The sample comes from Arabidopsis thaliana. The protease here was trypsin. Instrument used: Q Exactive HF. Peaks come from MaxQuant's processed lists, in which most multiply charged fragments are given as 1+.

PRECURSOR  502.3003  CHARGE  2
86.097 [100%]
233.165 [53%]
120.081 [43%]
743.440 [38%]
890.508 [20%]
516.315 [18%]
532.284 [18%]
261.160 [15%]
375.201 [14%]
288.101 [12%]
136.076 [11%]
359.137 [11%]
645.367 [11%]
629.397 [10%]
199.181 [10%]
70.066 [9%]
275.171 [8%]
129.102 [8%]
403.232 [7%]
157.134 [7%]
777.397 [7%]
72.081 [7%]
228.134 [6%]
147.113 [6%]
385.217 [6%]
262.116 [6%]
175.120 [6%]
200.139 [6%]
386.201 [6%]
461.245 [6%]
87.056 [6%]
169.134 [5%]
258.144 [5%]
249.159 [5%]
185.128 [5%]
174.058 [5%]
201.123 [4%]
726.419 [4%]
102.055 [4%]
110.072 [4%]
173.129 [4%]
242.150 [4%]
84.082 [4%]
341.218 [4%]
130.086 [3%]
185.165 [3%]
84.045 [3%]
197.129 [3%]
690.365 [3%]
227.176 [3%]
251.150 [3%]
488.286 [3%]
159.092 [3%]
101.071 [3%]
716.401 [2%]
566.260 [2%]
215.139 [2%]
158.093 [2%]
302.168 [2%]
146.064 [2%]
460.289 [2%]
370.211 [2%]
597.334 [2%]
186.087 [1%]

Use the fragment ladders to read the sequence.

The neutral mass calculated from the precursor m/z 502.3003 and charge 2+ is 1002.586 Da.

From the C-terminus, the y series, with water plus one proton (19.018) as its origin:
y1 147.113: +128.095 = K
y2 275.171: +128.058 = Q
y3 403.232: +128.061 = Q
y4 516.315: +113.083 = L/I
y5 629.397: +113.082 = L/I
y6 743.440: +114.043 = N
y7 890.508: +147.068 = F
Difference between MH+ and the last y ion: 113.09 = L/I

b ladder as read from the N-terminus, with a proton (1.007) as the base:
b2 261.160: +260.153 = possibly F + L/I (order not shown)
b3 375.201: +114.041 = N
b4 488.286: +113.085 = L/I

Assigned peptide IFNILQQK, theoretical mass 1002.586 Da. The ladders do not distinguish L from I.

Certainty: 99%
Peak identities: y1 at 147.113 | y2 at 275.171 | y3 at 403.232 | y4 at 516.315 | y5 at 629.397 | y6 at 743.440 | y7 at 890.508 | b2 at 261.160 | b3 at 375.201 | b4 at 488.286 | y1-H2O at 129.102 | y1-NH3 at 130.086 | y2-NH3 at 258.144 | y3-H2O at 385.217 | y3-NH3 at 386.201 | y6-NH3 at 726.419 | a2 at 233.165 | a4 at 460.289 | IL-CO internal at 199.181 | NI-CO internal at 200.139 | IL internal at 227.176 | NI internal at 228.134 | LQ internal at 242.150 | FN internal at 262.116 | NIL internal at 341.218 | LQQ internal at 370.211 | imm Q-NH3 at 84.045 | imm K-NH3 at 84.082 | imm L/I at 86.097 | imm N at 87.056 | imm Q at 101.071 | imm F at 120.081